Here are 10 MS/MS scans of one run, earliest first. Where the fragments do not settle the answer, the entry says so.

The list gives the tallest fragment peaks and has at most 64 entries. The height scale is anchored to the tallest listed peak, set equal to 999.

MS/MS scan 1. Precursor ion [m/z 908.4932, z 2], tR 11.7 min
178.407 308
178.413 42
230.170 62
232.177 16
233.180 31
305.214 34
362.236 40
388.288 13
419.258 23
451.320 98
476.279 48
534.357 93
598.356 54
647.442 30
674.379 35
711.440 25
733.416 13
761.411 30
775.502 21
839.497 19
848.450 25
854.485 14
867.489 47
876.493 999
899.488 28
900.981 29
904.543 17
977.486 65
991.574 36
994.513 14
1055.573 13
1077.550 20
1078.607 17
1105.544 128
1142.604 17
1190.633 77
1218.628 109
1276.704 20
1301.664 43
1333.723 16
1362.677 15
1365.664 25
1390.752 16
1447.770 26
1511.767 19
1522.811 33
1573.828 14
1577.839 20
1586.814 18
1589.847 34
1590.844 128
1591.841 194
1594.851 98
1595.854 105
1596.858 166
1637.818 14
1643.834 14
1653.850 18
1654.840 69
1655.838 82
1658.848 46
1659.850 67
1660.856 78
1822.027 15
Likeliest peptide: (tmtpro)-GGGPTSSEQIM(ox)K(tmtpro) [very high]
Protein: Apoptosis regulator BAX (BAX, Q07812)
Order not fixed by the main ion series: P4-T5
Fragment assignments:
178.407 308 ?
178.413 42 ?
230.170 62 ?
232.177 16 ?
233.180 31 ?
305.214 34 tag ion
362.236 40 b1
388.288 13 ?
419.258 23 b2
451.320 98 y1
476.279 48 b3
534.357 93 y2-CH4SO
598.356 54 y2
647.442 30 y3-CH4SO
674.379 35 b5
711.440 25 y3
733.416 13 a6
761.411 30 b6
775.502 21 y4-CH4SO
839.497 19 y4
848.450 25 b7
854.485 14 ?
867.489 47 ?
876.493 999 precursor-CH4SO²⁺
899.488 28 precursor-H2O²⁺
900.981 29 ?
904.543 17 y5-CH4SO
977.486 65 b8
991.574 36 y6-CH4SO
994.513 14 ?
1055.573 13 y6
1077.550 20 a9
1078.607 17 y7-CH4SO
1105.544 128 b9
1142.604 17 y7
1190.633 77 a10
1218.628 109 b10
1276.704 20 y9-CH4SO
1301.664 43 b11-CH4SO
1333.723 16 y10-CH4SO
1362.677 15 ?
1365.664 25 b11
1390.752 16 y11-CH4SO
1447.770 26 ?
1511.767 19 ?
1522.811 33 ?
1573.828 14 ?
1577.839 20 ?
1586.814 18 ?
1589.847 34 ?
1590.844 128 ?
1591.841 194 ?
1594.851 98 ?
1595.854 105 ?
1596.858 166 ?
1637.818 14 ?
1643.834 14 ?
1653.850 18 ?
1654.840 69 ?
1655.838 82 ?
1658.848 46 ?
1659.850 67 ?
1660.856 78 ?
1822.027 15 ?

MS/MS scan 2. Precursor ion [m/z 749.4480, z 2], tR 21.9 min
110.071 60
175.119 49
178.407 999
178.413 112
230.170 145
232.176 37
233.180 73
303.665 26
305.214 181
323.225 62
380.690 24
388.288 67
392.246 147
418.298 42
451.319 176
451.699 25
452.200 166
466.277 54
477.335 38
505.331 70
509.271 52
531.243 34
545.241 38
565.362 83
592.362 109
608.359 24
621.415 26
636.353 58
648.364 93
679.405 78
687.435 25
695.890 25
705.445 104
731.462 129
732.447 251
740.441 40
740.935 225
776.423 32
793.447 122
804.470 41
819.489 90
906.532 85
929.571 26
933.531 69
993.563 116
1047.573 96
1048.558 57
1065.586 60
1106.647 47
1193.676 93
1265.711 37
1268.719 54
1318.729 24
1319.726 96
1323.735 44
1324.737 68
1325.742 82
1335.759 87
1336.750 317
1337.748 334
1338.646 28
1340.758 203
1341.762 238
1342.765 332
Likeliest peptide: (tmtpro)-SLSLNNNK(tmtpro) [very high]
Protein: Leucine-rich repeat-containing protein 57 (LRRC57, Q8N9N7)
Order not fixed by the main ion series: none
Fragment assignments:
110.071 60 ?
175.119 49 ?
178.407 999 ?
178.413 112 ?
230.170 145 ?
232.176 37 ?
233.180 73 ?
303.665 26 ?
305.214 181 tag ion
323.225 62 ?
380.690 24 ?
388.288 67 ?
392.246 147 b1
418.298 42 ?
451.319 176 y1
451.699 25 ?
452.200 166 ?
466.277 54 ?
477.335 38 a2
505.331 70 b2
509.271 52 ?
531.243 34 ?
545.241 38 ?
565.362 83 y2
592.362 109 b3
608.359 24 ?
621.415 26 ?
636.353 58 ?
648.364 93 ?
679.405 78 y3
687.435 25 b4-H2O
695.890 25 ?
705.445 104 b4
731.462 129 ?
732.447 251 ?
740.441 40 precursor-H2O²⁺
740.935 225 precursor-NH3²⁺
776.423 32 y4-NH3
793.447 122 y4
804.470 41 ?
819.489 90 b5
906.532 85 y5
929.571 26 ?
933.531 69 b6
993.563 116 y6
1047.573 96 b7
1048.558 57 ?
1065.586 60 ?
1106.647 47 y7
1193.676 93 ?
1265.711 37 ?
1268.719 54 ?
1318.729 24 ?
1319.726 96 ?
1323.735 44 ?
1324.737 68 ?
1325.742 82 ?
1335.759 87 ?
1336.750 317 ?
1337.748 334 ?
1338.646 28 ?
1340.758 203 ?
1341.762 238 ?
1342.765 332 ?

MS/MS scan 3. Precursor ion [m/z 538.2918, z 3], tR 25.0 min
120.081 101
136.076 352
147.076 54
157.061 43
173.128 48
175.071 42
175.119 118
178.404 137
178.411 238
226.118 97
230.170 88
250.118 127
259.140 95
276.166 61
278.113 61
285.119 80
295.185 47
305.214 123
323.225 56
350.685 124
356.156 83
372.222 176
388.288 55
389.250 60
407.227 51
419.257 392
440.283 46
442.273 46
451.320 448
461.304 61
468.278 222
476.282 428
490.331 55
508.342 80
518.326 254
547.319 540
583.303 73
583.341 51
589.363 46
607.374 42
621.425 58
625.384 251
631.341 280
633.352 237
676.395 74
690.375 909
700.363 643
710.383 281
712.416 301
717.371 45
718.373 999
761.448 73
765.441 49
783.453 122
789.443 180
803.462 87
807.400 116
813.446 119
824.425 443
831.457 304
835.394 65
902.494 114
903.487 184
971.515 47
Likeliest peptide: (tmtpro)-NVDGVNYASITR [very high]
Protein: Cathepsin Z (CTSZ, Q9UBR2)
Order not fixed by the main ion series: none
Fragment assignments:
120.081 101 ?
136.076 352 imm Y
147.076 54 ?
157.061 43 ?
173.128 48 ?
175.071 42 ?
175.119 118 y1
178.404 137 ?
178.411 238 ?
226.118 97 ?
230.170 88 ?
250.118 127 int. NY-CO
259.140 95 y2-NH3
276.166 61 y2
278.113 61 int. NY
285.119 80 ?
295.185 47 ?
305.214 123 tag ion
323.225 56 ?
350.685 124 ?
356.156 83 ?
372.222 176 y3-NH3
388.288 55 ?
389.250 60 y3
407.227 51 ?
419.257 392 b1
440.283 46 ?
442.273 46 ?
451.320 448 ?
461.304 61 ?
468.278 222 ?
476.282 428 y4
490.331 55 a2
508.342 80 ?
518.326 254 b2
547.319 540 y5
583.303 73 ?
583.341 51 ?
589.363 46 ?
607.374 42 ?
621.425 58 ?
625.384 251 ?
631.341 280 ?
633.352 237 b3
676.395 74 ?
690.375 909 b4
700.363 643 ?
710.383 281 y6
712.416 301 ?
717.371 45 ?
718.373 999 ?
761.448 73 a5
765.441 49 ?
783.453 122 ?
789.443 180 b5
803.462 87 ?
807.400 116 y7-NH3
813.446 119 ?
824.425 443 y7
831.457 304 ?
835.394 65 ?
902.494 114 ?
903.487 184 b6
971.515 47 ?

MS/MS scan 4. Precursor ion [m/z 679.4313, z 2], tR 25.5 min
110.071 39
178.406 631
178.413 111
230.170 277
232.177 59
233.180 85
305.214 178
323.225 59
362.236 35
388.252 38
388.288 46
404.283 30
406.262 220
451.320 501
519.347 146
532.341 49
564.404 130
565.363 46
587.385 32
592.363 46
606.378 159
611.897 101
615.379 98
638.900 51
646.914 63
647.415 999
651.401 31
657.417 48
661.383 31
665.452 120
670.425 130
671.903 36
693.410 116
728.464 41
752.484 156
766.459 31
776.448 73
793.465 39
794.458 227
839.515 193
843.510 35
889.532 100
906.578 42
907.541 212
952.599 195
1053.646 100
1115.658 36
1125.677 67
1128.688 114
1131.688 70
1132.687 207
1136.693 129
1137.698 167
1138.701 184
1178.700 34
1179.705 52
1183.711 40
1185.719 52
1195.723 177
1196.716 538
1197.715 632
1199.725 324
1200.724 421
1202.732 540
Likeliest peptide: (tmtpro)-TITSSLK(tmtpro) [low]; or (tmtpro)-TISTSLK(tmtpro) [very low]
Fragment assignments (best match):
110.071 39 ?
178.406 631 ?
178.413 111 ?
230.170 277 ?
232.177 59 ?
233.180 85 ?
305.214 178 tag ion
323.225 59 ?
362.236 35 ?
388.252 38 ?
388.288 46 ?
404.283 30 ?
406.262 220 b1
451.320 501 y1
519.347 146 b2
532.341 49 ?
564.404 130 y2
565.363 46 ?
587.385 32 ?
592.363 46 ?
606.378 159 ?
611.897 101 ?
615.379 98 ?
638.900 51 ?
646.914 63 ?
647.415 999 ?
651.401 31 ?
657.417 48 ?
661.383 31 ?
665.452 120 ?
670.425 130 precursor-H2O²⁺
671.903 36 ?
693.410 116 ?
728.464 41 ?
752.484 156 ?
766.459 31 a5
776.448 73 b5-H2O
793.465 39 ?
794.458 227 b5
839.515 193 y5
843.510 35 ?
889.532 100 b6-H2O
906.578 42 ?
907.541 212 b6
952.599 195 y6
1053.646 100 ?
1115.658 36 ?
1125.677 67 ?
1128.688 114 ?
1131.688 70 ?
1132.687 207 ?
1136.693 129 ?
1137.698 167 ?
1138.701 184 ?
1178.700 34 ?
1179.705 52 ?
1183.711 40 ?
1185.719 52 ?
1195.723 177 ?
1196.716 538 ?
1197.715 632 ?
1199.725 324 ?
1200.724 421 ?
1202.732 540 ?

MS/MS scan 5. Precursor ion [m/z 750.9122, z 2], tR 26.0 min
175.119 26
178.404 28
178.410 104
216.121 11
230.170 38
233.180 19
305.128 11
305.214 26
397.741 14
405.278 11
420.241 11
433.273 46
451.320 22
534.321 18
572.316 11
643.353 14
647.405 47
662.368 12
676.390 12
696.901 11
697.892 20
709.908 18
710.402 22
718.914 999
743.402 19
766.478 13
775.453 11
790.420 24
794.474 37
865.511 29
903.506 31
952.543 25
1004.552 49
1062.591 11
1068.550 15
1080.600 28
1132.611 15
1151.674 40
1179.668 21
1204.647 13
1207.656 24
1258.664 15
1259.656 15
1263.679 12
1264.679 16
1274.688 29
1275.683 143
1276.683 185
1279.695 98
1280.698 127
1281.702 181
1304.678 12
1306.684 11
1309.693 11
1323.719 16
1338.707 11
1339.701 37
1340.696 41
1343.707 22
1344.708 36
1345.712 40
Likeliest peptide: (tmtpro)-QTLFASQVM(ox)R [high]
Protein: Cytosolic purine 5'-nucleotidase (NT5C2, P49902)
Order not fixed by the main ion series: none
Fragment assignments:
175.119 26 y1
178.404 28 ?
178.410 104 ?
216.121 11 ?
230.170 38 ?
233.180 19 ?
305.128 11 y2-NH3
305.214 26 tag ion
397.741 14 ?
405.278 11 a1
420.241 11 ?
433.273 46 b1
451.320 22 ?
534.321 18 b2
572.316 11 y5-CH4SO
643.353 14 y6-CH4SO
647.405 47 b3
662.368 12 ?
676.390 12 ?
696.901 11 ?
697.892 20 ?
709.908 18 ?
710.402 22 ?
718.914 999 precursor-CH4SO²⁺
743.402 19 ?
766.478 13 a4
775.453 11 ?
790.420 24 y7-CH4SO
794.474 37 b4
865.511 29 b5
903.506 31 y8-CH4SO
952.543 25 b6
1004.552 49 y9-CH4SO
1062.591 11 b7-H2O
1068.550 15 y9
1080.600 28 b7
1132.611 15 ?
1151.674 40 a8
1179.668 21 b8
1204.647 13 ?
1207.656 24 ?
1258.664 15 ?
1259.656 15 ?
1263.679 12 ?
1264.679 16 ?
1274.688 29 ?
1275.683 143 ?
1276.683 185 ?
1279.695 98 ?
1280.698 127 ?
1281.702 181 ?
1304.678 12 ?
1306.684 11 ?
1309.693 11 ?
1323.719 16 ?
1338.707 11 ?
1339.701 37 ?
1340.696 41 ?
1343.707 22 ?
1344.708 36 ?
1345.712 40 ?

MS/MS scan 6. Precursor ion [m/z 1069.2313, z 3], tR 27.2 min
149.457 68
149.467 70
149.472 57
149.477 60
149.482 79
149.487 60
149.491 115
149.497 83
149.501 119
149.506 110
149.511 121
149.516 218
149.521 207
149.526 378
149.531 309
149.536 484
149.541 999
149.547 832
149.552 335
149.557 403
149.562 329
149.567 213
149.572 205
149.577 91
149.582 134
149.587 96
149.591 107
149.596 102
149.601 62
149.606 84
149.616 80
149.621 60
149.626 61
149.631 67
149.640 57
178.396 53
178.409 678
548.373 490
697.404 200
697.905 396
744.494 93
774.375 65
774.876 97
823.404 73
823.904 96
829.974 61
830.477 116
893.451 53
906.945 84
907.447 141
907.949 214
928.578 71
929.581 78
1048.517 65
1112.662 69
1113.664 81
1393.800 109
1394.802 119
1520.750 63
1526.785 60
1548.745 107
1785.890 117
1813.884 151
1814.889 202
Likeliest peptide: (tmtpro)-C(cam)EQDRPSPTTAPPAPPSPSPSPVPK(tmtpro) [high]
Protein: Lysosome-associated membrane glycoprotein 1 (LAMP1, P11279)
Order not fixed by the main ion series: C1-A11, P12-A14, P15-S17, P18-S19, P20-S21, P22-V23, P24-K25
Fragment assignments:
149.457 68 ?
149.467 70 ?
149.472 57 ?
149.477 60 ?
149.482 79 ?
149.487 60 ?
149.491 115 ?
149.497 83 ?
149.501 119 ?
149.506 110 ?
149.511 121 ?
149.516 218 ?
149.521 207 ?
149.526 378 ?
149.531 309 ?
149.536 484 ?
149.541 999 ?
149.547 832 ?
149.552 335 ?
149.557 403 ?
149.562 329 ?
149.567 213 ?
149.572 205 ?
149.577 91 ?
149.582 134 ?
149.587 96 ?
149.591 107 ?
149.596 102 ?
149.601 62 ?
149.606 84 ?
149.616 80 ?
149.621 60 ?
149.626 61 ?
149.631 67 ?
149.640 57 ?
178.396 53 ?
178.409 678 ?
548.373 490 y2
697.404 200 y11²⁺
697.905 396 ?
744.494 93 y4
774.375 65 b11²⁺
774.876 97 b11²⁺ isotope
823.404 73 ?
823.904 96 ?
829.974 61 y14²⁺
830.477 116 y14²⁺ isotope
893.451 53 ?
906.945 84 b14²⁺
907.447 141 b14²⁺ isotope
907.949 214 b14²⁺ 2nd isotope
928.578 71 y6
929.581 78 y6 isotope
1048.517 65 ?
1112.662 69 y8
1113.664 81 y8 isotope
1393.800 109 y11
1394.802 119 y11 isotope
1520.750 63 ?
1526.785 60 ?
1548.745 107 ?
1785.890 117 ?
1813.884 151 ?
1814.889 202 ?

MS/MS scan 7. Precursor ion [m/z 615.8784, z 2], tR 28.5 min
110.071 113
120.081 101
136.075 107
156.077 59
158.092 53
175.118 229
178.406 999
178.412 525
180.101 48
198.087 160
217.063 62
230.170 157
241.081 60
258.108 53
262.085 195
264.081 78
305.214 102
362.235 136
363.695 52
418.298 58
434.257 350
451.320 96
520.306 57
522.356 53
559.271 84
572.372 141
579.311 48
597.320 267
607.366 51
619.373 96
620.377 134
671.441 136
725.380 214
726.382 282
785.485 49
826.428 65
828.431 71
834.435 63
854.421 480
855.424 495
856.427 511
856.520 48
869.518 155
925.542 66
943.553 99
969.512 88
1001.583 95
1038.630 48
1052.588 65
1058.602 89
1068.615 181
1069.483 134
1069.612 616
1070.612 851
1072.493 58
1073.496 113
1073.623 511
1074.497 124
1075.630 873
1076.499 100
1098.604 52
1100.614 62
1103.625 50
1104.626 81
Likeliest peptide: (tmtpro)-GPLVNASLR [high]
Protein: Protein arginine N-methyltransferase 5 (PRMT5, O14744)
Order not fixed by the main ion series: P2-L3
Fragment assignments:
110.071 113 ?
120.081 101 ?
136.075 107 ?
156.077 59 ?
158.092 53 y1-NH3
175.118 229 y1
178.406 999 ?
178.412 525 ?
180.101 48 ?
198.087 160 ?
217.063 62 ?
230.170 157 ?
241.081 60 ?
258.108 53 ?
262.085 195 ?
264.081 78 ?
305.214 102 tag ion
362.235 136 b1
363.695 52 ?
418.298 58 ?
434.257 350 ?
451.320 96 ?
520.306 57 ?
522.356 53 ?
559.271 84 ?
572.372 141 b3
579.311 48 ?
597.320 267 ?
607.366 51 precursor-NH3²⁺
619.373 96 ?
620.377 134 ?
671.441 136 b4
725.380 214 ?
726.382 282 ?
785.485 49 b5
826.428 65 ?
828.431 71 ?
834.435 63 ?
854.421 480 ?
855.424 495 ?
856.427 511 ?
856.520 48 b6
869.518 155 y8
925.542 66 b7-H2O
943.553 99 b7
969.512 88 ?
1001.583 95 ?
1038.630 48 b8-H2O
1052.588 65 ?
1058.602 89 ?
1068.615 181 ?
1069.483 134 ?
1069.612 616 ?
1070.612 851 ?
1072.493 58 ?
1073.496 113 ?
1073.623 511 ?
1074.497 124 ?
1075.630 873 ?
1076.499 100 ?
1098.604 52 ?
1100.614 62 ?
1103.625 50 ?
1104.626 81 ?

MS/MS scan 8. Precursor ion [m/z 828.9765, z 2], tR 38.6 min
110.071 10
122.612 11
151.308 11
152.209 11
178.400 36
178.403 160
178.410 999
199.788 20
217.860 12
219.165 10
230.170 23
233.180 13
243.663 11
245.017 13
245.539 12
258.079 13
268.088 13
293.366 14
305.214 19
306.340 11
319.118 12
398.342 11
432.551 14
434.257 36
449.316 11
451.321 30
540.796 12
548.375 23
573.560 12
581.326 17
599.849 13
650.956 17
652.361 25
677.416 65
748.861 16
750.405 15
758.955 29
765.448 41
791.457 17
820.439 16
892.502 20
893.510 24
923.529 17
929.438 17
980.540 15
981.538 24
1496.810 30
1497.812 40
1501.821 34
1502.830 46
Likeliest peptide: (tmtpro)-EFALTNPEK(tmtpro) [high]
Protein: Nucleotide exchange factor SIL1 (SIL1, Q9H173)
Order not fixed by the main ion series: P7-E8
Fragment assignments:
110.071 10 ?
122.612 11 ?
151.308 11 ?
152.209 11 ?
178.400 36 ?
178.403 160 ?
178.410 999 ?
199.788 20 ?
217.860 12 ?
219.165 10 ?
230.170 23 ?
233.180 13 ?
243.663 11 ?
245.017 13 ?
245.539 12 ?
258.079 13 ?
268.088 13 ?
293.366 14 ?
305.214 19 tag ion
306.340 11 ?
319.118 12 ?
398.342 11 ?
432.551 14 ?
434.257 36 b1
449.316 11 ?
451.321 30 y1
540.796 12 ?
548.375 23 ?
573.560 12 ?
581.326 17 b2
599.849 13 ?
650.956 17 ?
652.361 25 b3
677.416 65 y3
748.861 16 ?
750.405 15 ?
758.955 29 ?
765.448 41 b4
791.457 17 y4
820.439 16 ?
892.502 20 y5
893.510 24 ?
923.529 17 ?
929.438 17 ?
980.540 15 b6
981.538 24 ?
1496.810 30 ?
1497.812 40 ?
1501.821 34 ?
1502.830 46 ?

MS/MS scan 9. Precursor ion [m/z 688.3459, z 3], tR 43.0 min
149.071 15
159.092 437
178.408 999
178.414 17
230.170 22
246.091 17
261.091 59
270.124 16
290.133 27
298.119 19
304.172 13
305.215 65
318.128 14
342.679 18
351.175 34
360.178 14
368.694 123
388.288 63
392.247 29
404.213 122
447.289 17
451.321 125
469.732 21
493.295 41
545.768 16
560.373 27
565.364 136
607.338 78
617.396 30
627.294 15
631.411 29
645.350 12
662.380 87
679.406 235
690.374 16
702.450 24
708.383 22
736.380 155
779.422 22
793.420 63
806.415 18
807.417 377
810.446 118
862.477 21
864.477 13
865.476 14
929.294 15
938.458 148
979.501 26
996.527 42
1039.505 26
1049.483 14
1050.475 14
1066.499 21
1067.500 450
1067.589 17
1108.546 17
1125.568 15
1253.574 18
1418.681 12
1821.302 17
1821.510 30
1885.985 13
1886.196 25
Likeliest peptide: (tmtpro)-STNEAMEWMNNK(tmtpro) [very high]
Protein: Heat shock 70 kDa protein 4 (HSPA4, P34932)
Order not fixed by the main ion series: none
Fragment assignments:
149.071 15 ?
159.092 437 imm W
178.408 999 ?
178.414 17 ?
230.170 22 ?
246.091 17 int. MN
261.091 59 int. ME
270.124 16 ?
290.133 27 int. WM-CO
298.119 19 ?
304.172 13 ?
305.215 65 tag ion
318.128 14 int. WM
342.679 18 ?
351.175 34 ?
360.178 14 ?
368.694 123 ?
388.288 63 ?
392.247 29 b1
404.213 122 ?
447.289 17 ?
451.321 125 y1
469.732 21 ?
493.295 41 b2
545.768 16 ?
560.373 27 ?
565.364 136 y2
607.338 78 b3
617.396 30 ?
627.294 15 ?
631.411 29 ?
645.350 12 ?
662.380 87 y3-NH3
679.406 235 y3
690.374 16 ?
702.450 24 ?
708.383 22 a4
736.380 155 b4
779.422 22 a5
793.420 63 y4-NH3
806.415 18 ?
807.417 377 b5
810.446 118 y4
862.477 21 ?
864.477 13 ?
865.476 14 ?
929.294 15 ?
938.458 148 b6
979.501 26 y5-NH3
996.527 42 y5
1039.505 26 a7
1049.483 14 b7-H2O
1050.475 14 b7-NH3
1066.499 21 ?
1067.500 450 b7
1067.589 17 ?
1108.546 17 y6-NH3
1125.568 15 y6
1253.574 18 b8
1418.681 12 ?
1821.302 17 ?
1821.510 30 ?
1885.985 13 ?
1886.196 25 ?

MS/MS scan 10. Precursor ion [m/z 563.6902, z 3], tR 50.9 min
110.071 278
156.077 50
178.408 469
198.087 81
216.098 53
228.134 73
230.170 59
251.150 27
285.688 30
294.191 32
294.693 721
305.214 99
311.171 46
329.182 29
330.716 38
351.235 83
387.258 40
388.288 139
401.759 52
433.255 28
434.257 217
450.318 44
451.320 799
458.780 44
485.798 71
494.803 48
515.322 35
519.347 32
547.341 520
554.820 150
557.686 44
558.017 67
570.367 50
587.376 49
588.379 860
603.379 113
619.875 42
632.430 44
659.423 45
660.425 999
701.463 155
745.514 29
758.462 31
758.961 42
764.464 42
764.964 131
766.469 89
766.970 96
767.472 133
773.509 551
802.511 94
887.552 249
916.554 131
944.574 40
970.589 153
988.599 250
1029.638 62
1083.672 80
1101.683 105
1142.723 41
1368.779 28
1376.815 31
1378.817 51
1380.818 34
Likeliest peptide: (tmtpro)-EILINTLHK(tmtpro) [very high]
Protein: von Willebrand factor A domain-containing protein 8 (VWA8, A3KMH1)
Order not fixed by the main ion series: none
Fragment assignments:
110.071 278 imm H
156.077 50 ?
178.408 469 ?
198.087 81 int. NT-H2O
216.098 53 int. NT
228.134 73 int. IN
230.170 59 ?
251.150 27 int. LH
285.688 30 ?
294.191 32 ?
294.693 721 y2²⁺
305.214 99 tag ion
311.171 46 int. INT-H2O
329.182 29 int. INT
330.716 38 ?
351.235 83 y3²⁺
387.258 40 ?
388.288 139 ?
401.759 52 y4²⁺
433.255 28 ?
434.257 217 b1
450.318 44 ?
451.320 799 y1
458.780 44 y5²⁺
485.798 71 ?
494.803 48 ?
515.322 35 y6²⁺
519.347 32 a2
547.341 520 b2
554.820 150 ?
557.686 44 precursor-H2O³⁺
558.017 67 precursor-NH3³⁺
570.367 50 y2-H2O
587.376 49 ?
588.379 860 y2
603.379 113 ?
619.875 42 b8²⁺
632.430 44 a3
659.423 45 ?
660.425 999 b3
701.463 155 y3
745.514 29 a4
758.462 31 ?
758.961 42 ?
764.464 42 ?
764.964 131 ?
766.469 89 ?
766.970 96 ?
767.472 133 ?
773.509 551 b4
802.511 94 y4
887.552 249 b5
916.554 131 y5
944.574 40 ?
970.589 153 b6-H2O
988.599 250 b6
1029.638 62 y6
1083.672 80 b7-H2O
1101.683 105 b7
1142.723 41 y7
1368.779 28 ?
1376.815 31 ?
1378.817 51 ?
1380.818 34 ?

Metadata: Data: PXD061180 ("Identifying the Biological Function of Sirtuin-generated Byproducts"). In terms of species, the sample is from Homo sapiens. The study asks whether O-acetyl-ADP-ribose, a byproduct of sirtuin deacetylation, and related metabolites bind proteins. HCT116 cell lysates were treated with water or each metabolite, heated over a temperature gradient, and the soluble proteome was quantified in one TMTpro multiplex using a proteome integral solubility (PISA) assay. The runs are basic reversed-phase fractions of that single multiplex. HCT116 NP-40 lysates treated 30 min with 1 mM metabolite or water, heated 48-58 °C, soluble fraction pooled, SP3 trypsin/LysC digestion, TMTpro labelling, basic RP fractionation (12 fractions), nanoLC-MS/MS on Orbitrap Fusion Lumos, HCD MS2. Experimental condition: strain: HCT116; material: cell lysate; extract: soluble fraction after 48-58 °C heat gradient; multiplexed treatments: water control, O-acetyl-ADP-ribose, ADP-ribose, nicotinamide, NAD, AMP (1 mM each). Enzyme used for proteolysis: trypsin. Instrument = Orbitrap Fusion Lumos; fragmentation = HCD.